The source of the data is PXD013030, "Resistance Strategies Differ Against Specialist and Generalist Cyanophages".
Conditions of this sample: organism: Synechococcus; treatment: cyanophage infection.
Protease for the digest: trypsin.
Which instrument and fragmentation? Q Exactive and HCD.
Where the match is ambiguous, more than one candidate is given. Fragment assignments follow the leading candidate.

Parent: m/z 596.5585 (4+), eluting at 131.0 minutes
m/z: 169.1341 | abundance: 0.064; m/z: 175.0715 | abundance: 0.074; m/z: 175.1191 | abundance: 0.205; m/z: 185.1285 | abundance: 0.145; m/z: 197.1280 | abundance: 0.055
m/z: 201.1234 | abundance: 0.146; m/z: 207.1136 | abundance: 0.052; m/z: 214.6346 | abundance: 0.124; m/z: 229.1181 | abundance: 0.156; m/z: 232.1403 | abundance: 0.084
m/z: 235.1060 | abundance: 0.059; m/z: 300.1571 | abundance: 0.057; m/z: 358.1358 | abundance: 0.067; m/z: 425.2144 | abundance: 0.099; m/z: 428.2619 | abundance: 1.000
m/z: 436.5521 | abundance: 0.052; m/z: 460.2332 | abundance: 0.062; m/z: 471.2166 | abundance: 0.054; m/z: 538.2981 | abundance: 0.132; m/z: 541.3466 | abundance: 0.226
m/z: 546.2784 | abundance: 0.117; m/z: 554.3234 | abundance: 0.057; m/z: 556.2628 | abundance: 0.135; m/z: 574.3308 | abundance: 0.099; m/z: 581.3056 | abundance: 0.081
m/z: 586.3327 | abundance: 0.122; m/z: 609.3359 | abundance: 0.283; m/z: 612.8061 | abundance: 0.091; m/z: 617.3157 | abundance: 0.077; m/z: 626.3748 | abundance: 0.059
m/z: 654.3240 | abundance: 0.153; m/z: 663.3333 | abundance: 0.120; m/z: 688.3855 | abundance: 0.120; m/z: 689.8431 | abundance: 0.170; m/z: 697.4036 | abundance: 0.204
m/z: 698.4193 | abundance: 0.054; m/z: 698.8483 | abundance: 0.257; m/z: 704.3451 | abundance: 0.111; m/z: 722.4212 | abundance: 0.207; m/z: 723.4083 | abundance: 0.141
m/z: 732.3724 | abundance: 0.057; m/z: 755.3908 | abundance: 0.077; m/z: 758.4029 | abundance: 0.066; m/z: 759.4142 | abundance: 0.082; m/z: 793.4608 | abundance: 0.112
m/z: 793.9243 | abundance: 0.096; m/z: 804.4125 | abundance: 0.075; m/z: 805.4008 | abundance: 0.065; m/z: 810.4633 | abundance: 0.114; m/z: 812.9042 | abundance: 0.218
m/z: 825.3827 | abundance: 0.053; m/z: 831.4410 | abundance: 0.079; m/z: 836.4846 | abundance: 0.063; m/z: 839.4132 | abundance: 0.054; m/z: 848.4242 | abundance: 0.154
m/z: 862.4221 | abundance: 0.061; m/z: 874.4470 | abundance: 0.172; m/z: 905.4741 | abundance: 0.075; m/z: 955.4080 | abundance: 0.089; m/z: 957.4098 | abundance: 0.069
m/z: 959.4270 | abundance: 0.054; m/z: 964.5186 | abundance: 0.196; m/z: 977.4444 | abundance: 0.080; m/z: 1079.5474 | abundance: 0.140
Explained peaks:
y1 +R	175.1191
y2 +G	232.1403
y4 +PV	428.2619
y4^2	214.6346
y5 +I	541.3466
y6 +M(ox)	688.3855
y7 +A	759.4142
y8 +D	874.4470
b5	581.3056
b10^2	556.2628
b11^2 +I	612.8061
b12^2 +T	663.3333
b13^2 +A	698.8483
b14^2 +I	755.3908
b15^2 +D	812.9042
b16^2 +A	848.4242
b12-H2O^2	654.3240
b13-H2O^2	689.8431
b16-H2O^2	839.4132
internal-PV-CO	169.1341
internal-AI	185.1285
internal-PV	197.1280
internal-ID-CO	201.1234
internal-ID	229.1181
internal-AID	300.1571
Possible sequences:
1. KSVHEPM(ox)QTGITAIDAM(ox)IPVGR (99%)
Modifications: oxidation on M7 and oxidation on M17
Molecular formula: C101H171N29O33S2
Calculated mass: 2382.2036 Da
Share of listed intensity explained: 53%
Bonds covered: 12 of 21
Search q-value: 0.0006
Observed mass: 2382.205 Da
Order not shown by the fragments: K1-E5, P6-G10, P19-V20